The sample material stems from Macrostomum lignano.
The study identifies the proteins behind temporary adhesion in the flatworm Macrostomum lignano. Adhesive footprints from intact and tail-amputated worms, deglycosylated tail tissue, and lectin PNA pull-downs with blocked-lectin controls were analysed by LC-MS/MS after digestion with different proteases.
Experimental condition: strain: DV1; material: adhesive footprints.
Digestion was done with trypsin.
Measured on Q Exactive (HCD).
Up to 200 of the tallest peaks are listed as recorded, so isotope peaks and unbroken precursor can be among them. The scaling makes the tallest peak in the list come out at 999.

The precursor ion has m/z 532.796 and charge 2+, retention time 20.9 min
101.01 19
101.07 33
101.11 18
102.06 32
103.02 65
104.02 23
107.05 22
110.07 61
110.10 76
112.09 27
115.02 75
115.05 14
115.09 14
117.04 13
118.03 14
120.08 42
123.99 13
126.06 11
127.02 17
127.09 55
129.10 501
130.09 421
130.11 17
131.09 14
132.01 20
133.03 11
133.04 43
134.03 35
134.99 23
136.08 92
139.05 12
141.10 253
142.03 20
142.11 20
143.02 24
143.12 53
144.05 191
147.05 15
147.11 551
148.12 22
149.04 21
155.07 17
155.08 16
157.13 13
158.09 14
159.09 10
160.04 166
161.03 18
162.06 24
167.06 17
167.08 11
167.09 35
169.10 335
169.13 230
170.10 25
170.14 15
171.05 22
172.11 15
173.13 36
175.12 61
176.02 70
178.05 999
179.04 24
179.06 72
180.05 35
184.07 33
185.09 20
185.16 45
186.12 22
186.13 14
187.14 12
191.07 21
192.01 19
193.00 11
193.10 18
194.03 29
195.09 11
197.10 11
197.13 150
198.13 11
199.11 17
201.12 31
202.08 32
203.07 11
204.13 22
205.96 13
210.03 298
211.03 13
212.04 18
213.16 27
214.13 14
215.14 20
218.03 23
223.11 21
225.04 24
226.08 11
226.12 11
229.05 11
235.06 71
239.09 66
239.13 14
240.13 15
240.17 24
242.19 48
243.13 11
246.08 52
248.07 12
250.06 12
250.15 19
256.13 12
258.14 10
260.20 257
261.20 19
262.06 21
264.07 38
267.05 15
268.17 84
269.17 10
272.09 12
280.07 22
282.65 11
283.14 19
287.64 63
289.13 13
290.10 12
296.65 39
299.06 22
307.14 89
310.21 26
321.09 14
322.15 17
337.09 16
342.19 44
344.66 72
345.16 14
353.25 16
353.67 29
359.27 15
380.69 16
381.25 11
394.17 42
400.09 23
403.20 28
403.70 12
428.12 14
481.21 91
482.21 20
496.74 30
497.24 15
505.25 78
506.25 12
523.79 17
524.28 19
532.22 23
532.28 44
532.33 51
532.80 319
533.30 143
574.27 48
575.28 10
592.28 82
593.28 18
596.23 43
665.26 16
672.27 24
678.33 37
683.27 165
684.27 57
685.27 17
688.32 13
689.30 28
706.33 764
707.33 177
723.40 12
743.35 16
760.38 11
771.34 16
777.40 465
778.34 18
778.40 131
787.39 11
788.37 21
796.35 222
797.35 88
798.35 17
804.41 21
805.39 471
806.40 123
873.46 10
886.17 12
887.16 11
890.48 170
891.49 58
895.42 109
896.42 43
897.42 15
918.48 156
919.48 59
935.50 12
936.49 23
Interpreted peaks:
  147.11 y1
  260.20 y2
  359.27 y3
  723.40 y6
  214.13 b1
  342.19 b2
  505.25 b3
  592.28 b4
  296.65 b4(2+)
  706.33 b5
  353.67 b5(2+)
  805.39 b6
  403.20 b6(2+)
  918.48 b7
  129.10 y1-H2O
  130.09 y1-NH3
  242.19 y2-H2O
  574.27 b4-H2O
  287.64 b4-H2O(2+)
  688.32 b5-H2O
  689.30 b5-NH3
  344.66 b5-H2O(2+)
  787.39 b6-H2O
  788.37 b6-NH3
  186.13 a1
  678.33 a5
  777.40 a6
  890.48 a7
  523.79 precursor-H2O(2+)
  524.28 precursor-NH3(2+)
  532.80 precursor(2+)
  101.07 immonium Q
  101.11 immonium K
  112.09 immonium R-NH3
  136.08 immonium Y
  130.11 y1-H2O M+1
  131.09 y1-NH3 M+1
  148.12 y1 M+1
  261.20 y2 M+1
  345.16 b5-H2O(2+) M+1
  403.70 b6(2+) M+1
  506.25 b3 M+1
  533.30 precursor(2+) M+1
  575.28 b4-H2O M+1
  593.28 b4 M+1
  707.33 b5 M+1
  778.40 a6 M+1
  806.40 b6 M+1
  891.49 a7 M+1
  919.48 b7 M+1
Proposed peptide: [Carbamidomethyl]-RQYSNVLK, tentative, 55%